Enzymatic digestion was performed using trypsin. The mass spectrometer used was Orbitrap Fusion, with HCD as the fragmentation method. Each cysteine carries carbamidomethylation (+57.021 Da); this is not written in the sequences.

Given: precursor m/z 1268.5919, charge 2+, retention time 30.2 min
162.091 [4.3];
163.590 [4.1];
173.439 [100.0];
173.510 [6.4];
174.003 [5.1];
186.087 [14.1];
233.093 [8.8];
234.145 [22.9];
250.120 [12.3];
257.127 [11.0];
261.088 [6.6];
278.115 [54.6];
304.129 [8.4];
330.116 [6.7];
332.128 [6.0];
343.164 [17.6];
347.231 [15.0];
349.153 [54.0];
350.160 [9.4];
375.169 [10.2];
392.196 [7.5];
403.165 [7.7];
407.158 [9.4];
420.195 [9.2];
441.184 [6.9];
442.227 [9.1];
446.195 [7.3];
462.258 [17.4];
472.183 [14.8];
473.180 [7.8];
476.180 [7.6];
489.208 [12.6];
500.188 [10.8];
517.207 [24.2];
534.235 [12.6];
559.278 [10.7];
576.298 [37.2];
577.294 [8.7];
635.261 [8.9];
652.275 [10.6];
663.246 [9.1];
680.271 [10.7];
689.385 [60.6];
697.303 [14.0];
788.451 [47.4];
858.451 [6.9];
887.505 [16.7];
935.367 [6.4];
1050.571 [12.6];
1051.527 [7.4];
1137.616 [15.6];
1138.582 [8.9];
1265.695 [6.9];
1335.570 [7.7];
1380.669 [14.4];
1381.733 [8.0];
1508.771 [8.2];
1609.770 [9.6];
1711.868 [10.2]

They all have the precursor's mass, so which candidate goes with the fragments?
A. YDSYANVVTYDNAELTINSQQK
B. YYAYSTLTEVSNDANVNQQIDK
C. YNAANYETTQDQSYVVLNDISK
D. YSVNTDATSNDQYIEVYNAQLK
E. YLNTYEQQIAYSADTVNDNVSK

Chosen: C (YNAANYETTQDQSYVVLNDISK). How many b and y ions does each candidate match? 0 for A, 0 for B, 16 for C, 0 for D and 1 for E.

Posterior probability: 99%
Assigned peaks:
mz,ion
186.087,int(NA)
234.145,y2
250.120,a2
257.127,int(NAA)
261.088,b2-NH3
278.115,b2
332.128,b3-NH3
343.164,int(LND)
347.231,y3
349.153,b3
392.196,a4
403.165,b4-NH3
407.158,int(NYE)
420.195,b4
462.258,y4
517.207,b5-NH3
534.235,b5
559.278,y5-NH3
576.298,y5
680.271,b6-NH3
689.385,y6
697.303,b6
788.451,y7
887.505,y8
1050.571,y9
1137.616,y10
1265.695,y11
1508.771,y13